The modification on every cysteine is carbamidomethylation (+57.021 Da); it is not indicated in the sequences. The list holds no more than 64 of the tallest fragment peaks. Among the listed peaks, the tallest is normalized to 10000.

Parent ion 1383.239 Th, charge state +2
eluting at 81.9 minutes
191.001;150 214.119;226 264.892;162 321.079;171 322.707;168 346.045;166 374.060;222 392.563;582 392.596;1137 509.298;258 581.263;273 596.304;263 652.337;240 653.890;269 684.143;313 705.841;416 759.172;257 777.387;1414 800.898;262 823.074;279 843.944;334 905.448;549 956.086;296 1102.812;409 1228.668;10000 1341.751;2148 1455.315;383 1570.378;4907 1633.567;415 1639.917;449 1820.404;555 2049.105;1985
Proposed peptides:
- NVICAGTPELANALIPLIQPVGYARD (0.90)
Molecular formula: C123H201N33O37S
Calculated mass: 2764.4582 Da
Source protein: Inositol-1-monophosphatase (A0A5K4FD47)
Position in protein: 241-266
Measured neutral mass: 2764.463 Da
Matched peaks: b_2 214.119, y_5 581.263, int. PELANA 596.304, y_7 777.387, y_8 905.448, y_11 1228.668, y_12 1341.751, y_15 1639.917

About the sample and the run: Taxonomy: Schistosoma mansoni. Conditions of this sample: material: esophageal fragment; time: adult, 45 days after mouse infection. Protein digestion was performed with trypsin.